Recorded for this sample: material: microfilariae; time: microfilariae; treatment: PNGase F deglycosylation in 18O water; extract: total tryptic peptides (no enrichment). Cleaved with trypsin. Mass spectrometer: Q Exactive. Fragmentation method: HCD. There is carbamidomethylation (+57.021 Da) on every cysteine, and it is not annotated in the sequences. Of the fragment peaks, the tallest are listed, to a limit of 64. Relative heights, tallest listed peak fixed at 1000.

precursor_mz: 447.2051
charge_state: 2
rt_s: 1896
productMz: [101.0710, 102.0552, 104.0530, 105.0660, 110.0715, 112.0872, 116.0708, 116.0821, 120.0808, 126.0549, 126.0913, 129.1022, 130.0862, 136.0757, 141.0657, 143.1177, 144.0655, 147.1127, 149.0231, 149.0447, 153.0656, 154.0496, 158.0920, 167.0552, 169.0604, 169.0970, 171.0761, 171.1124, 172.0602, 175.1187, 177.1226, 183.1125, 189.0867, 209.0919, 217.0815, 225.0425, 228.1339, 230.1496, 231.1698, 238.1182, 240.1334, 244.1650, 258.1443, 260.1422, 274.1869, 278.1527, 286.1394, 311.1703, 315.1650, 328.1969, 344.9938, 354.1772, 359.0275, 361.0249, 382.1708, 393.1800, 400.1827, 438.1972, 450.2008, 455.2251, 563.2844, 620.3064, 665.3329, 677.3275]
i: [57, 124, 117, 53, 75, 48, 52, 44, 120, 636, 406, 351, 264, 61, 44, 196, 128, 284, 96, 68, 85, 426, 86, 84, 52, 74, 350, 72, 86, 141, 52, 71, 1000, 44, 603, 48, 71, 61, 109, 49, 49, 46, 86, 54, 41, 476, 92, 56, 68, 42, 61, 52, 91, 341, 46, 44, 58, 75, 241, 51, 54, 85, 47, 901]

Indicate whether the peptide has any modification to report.
No reportable modification.

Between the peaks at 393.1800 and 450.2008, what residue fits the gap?
The residue mass of glycine (G) is 57.0215, which matches the gap of 57.0208.

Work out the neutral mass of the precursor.
892.396 Da, the result of (m/z minus 1.00728) times 2.

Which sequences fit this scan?
SEGGLGDMK (99%)

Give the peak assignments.
102.0552 (imm(E)), 104.0530 (imm(M)), 129.1022 (y1-H2O), 130.0862 (y1-NH3), 143.1177 (internal GL-CO), 147.1127 (y1), 171.1124 (internal GL), 189.0867 (a2), 217.0815 (b2), 228.1339 (internal GGL), 260.1422 (y2-H2O), 278.1527 (y2), 286.1394 (internal LGD), 393.1800 (y3), 438.1972 (precursor-H2O++), 450.2008 (y4), 563.2844 (y5), 620.3064 (y6), 677.3275 (y7)

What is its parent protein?
thioredoxin-dependent peroxiredoxin (bma-prdx-3.1, A0A0H5S587), residues 153 to 161 (not unique: other genes encoding it, 4).

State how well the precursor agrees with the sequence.
Expected m/z 447.2053; deviation -0.4 ppm.

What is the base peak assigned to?
m/z 189.0867 is a2: the first 2 residues (SE), charge 1+, minus CO.